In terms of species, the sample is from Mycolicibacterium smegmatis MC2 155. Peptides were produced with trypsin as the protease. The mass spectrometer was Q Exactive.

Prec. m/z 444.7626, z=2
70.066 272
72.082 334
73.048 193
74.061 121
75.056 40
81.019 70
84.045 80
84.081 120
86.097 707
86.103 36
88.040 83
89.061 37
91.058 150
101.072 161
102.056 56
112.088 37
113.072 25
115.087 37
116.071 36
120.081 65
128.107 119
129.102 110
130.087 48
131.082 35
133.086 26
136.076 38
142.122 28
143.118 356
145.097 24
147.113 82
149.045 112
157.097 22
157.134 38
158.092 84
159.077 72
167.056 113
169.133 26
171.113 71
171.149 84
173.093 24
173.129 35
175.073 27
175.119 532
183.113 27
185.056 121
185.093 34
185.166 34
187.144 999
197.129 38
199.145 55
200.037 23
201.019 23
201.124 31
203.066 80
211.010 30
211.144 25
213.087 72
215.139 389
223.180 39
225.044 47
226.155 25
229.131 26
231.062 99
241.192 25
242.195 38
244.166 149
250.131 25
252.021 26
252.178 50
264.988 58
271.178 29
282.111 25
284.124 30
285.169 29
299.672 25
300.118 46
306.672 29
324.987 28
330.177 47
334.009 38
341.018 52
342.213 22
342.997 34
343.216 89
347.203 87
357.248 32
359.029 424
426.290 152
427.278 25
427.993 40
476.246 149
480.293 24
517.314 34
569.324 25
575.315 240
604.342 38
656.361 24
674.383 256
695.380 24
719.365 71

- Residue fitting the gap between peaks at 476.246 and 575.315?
  Taking the difference yields 99.069, in agreement with valine (V), residue mass 99.068.

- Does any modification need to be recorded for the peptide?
  No reportable modification.

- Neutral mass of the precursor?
  It comes to 887.511 Da, via (m/z − 1.00728) × 2.

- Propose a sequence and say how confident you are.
  TLVVETAR
Assignment confidence: 99%
Next best: -

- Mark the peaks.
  {"a2": 187.14, "imm L/I": 86.10, "y1": 175.12, "b2": 215.14, "imm V": 72.08, "y6": 674.38, "y5": 575.32, "y4": 476.25, "a1": 74.06, "y3": 347.20, "internal VV-CO": 171.15, "y1-NH3": 158.09, "imm E-H2O": 84.05, "imm E": 102.06, "internal VV": 199.15, "y3-NH3": 330.18, "b2-H2O": 197.13, "imm R-NH3": 112.09, "y2-NH3": 229.13, "internal TA": 173.09, "internal TA-CO": 145.10}

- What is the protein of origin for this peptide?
  Long-chain acyl-CoA synthase (MSMEI_3678, I7G3K0), residues 422 to 429; it is shared, with other genes numbering 1.

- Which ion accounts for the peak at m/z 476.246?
  Ion: y4. m/z: 476.246. Corresponds to the last 4 residues (ETAR), charge 1+.